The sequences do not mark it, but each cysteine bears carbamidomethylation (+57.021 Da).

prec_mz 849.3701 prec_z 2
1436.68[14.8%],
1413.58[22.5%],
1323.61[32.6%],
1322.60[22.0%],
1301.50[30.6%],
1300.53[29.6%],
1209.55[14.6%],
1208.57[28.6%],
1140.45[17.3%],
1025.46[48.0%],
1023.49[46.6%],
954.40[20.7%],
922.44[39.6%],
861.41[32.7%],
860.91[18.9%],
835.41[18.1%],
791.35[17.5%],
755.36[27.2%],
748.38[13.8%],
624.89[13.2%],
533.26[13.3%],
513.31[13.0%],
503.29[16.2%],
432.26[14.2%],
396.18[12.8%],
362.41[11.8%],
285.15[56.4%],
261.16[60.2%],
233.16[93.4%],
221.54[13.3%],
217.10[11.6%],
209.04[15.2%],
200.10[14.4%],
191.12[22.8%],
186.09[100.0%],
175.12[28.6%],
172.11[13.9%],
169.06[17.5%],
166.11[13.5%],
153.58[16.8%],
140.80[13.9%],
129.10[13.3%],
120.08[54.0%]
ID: ANVLCDAYEETQER, 99%
Formula: C69H108N20O28S | Error: -6.2 ppm | Intensity explained: 32% | Bond coverage: 9 of 13 | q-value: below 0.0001 | Source protein: Methyltransferase type 11 domain-containing protein (NITMOv2_3505, A0A0K2GH13) | Protein positions: 42-55 | Taxon: Nitrospira moscoviensis | Precursor neutral mass: 1696.726 Da
Annotated peaks: [(186.09, "b2"), (285.15, "b3"), (1025.46, "y8"), (1300.53, "y10"), (175.12, "y1"), (1413.58, "y11"), (954.40, "y7"), (169.06, "b2-NH3"), (791.35, "y6"), (1140.45, "y9"), (533.26, "y4")]

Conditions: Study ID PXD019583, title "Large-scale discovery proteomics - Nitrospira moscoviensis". In terms of species, the sample is from Nitrospira moscoviensis. Sample details: run type: fraction series; strain: M-1; genome: NZ_CP011801.1; material: cells; medium: NOB mineral salts medium with nitrite; setting: membrane bioreactor, steady state; extract: soluble protein fraction, high pH reversed-phase fractionated; fraction: high pH fraction 8. Proteolytic enzyme: trypsin. Instrument for these spectra: Q Exactive.